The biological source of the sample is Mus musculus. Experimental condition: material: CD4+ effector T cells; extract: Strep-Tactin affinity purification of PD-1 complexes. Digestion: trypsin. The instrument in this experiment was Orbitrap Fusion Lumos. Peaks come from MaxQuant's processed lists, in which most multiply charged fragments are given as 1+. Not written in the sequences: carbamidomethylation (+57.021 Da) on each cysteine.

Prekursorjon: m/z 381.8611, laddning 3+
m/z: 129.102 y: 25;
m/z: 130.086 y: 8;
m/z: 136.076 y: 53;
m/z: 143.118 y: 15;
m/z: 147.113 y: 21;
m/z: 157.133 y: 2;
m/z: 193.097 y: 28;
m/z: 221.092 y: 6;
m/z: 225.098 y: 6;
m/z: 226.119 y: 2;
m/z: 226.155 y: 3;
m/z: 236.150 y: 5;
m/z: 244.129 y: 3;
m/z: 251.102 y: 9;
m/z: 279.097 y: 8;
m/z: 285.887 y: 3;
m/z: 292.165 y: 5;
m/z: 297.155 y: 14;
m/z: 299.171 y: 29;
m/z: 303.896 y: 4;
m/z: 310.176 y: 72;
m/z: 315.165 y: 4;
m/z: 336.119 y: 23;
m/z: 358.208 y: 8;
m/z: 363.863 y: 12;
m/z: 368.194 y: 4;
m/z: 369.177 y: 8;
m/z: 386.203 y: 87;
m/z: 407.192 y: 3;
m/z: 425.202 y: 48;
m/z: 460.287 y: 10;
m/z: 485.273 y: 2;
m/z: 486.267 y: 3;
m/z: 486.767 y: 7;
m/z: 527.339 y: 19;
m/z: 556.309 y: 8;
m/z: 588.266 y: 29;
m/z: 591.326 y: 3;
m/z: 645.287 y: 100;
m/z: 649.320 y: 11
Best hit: DKAALGYDYK
Conf.: 99%
Modified residues: none
Cleavages seen: 8 of 9
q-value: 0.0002
Neutral mass: 1142.561 Da
Order not fixed by the main ion series: D1-K2
Ions assigned:
m/z 147.113: y(1)
m/z 310.176: y(2)
m/z 425.202: y(3)
m/z 588.266: y(4)
m/z 645.287: y(5)
m/z 244.129: b(2)
m/z 315.165: b(3)
m/z 386.203: b(4)
m/z 556.309: b(6)
m/z 129.102: y(1)-H2O
m/z 130.086: y(1)-NH3
m/z 292.165: y(2)-H2O
m/z 407.192: y(3)-H2O
m/z 226.119: b(2)-H2O
m/z 297.155: b(3)-H2O
m/z 368.194: b(4)-H2O
m/z 369.177: b(4)-NH3
m/z 358.208: a(4)
m/z 193.097: internal GY-CO
m/z 221.092: internal GY
m/z 251.102: internal YD-CO
m/z 279.097: internal YD
m/z 336.119: internal GYD
m/z 136.076: imm. Y